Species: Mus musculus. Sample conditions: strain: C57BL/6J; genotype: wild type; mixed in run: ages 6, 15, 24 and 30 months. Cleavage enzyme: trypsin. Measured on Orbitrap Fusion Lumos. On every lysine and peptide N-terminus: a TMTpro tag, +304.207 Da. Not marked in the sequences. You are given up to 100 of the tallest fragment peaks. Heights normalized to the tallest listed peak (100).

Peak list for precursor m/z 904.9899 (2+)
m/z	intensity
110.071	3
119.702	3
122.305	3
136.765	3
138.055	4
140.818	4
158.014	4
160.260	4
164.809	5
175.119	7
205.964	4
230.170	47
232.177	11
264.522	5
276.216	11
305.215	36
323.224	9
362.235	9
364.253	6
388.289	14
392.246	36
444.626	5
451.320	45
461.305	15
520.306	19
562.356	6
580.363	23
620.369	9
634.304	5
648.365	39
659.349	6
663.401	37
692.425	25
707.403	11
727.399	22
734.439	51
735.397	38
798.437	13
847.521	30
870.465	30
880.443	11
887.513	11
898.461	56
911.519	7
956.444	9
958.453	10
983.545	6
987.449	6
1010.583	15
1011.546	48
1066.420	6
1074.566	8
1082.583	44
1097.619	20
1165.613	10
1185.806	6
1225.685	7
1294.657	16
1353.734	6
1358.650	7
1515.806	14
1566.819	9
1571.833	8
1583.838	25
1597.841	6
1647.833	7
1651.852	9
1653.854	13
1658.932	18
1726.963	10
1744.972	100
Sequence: SQQSYLAM(ox)EK
Reliability: 99%
Mods: oxidation on M8 | Calculated monoisotopic mass: 1807.9635 Da | Precursor error: +0.9 ppm | Share of listed intensity explained: 59% | Bonds covered: 9 of 9 | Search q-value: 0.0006 | Protein: Methylcrotonoyl-CoA carboxylase subunit alpha, mitochondrial (Mccc1, Q99MR8) | Position in protein: 99-108 | Peptide ends: one end was not made by the enzyme
Interpreted peaks: 451.320: y(1); 580.363: y(2); 727.399: y(3); 798.437: y(4); 911.519: y(5); 392.246: b(1); 520.306: b(2); 648.365: b(3); 735.397: b(4); 898.461: b(5); 1011.546: b(6); 1082.583: b(7); 1358.650: b(9); 562.356: y(2)-H2O; 663.401: y(3)-CH4SO; 734.439: y(4)-CH4SO; 847.521: y(5)-CH4SO; 1010.583: y(6)-CH4SO; 1097.619: y(7)-CH4SO; 1353.734: y(9)-CH4SO; 880.443: b(5)-H2O; 1165.613: b(8)-CH4SO; 1294.657: b(9)-CH4SO; 364.253: a(1); 620.369: a(3); 707.403: a(4); 870.465: a(5); 983.545: a(6); 305.215: cleaved tag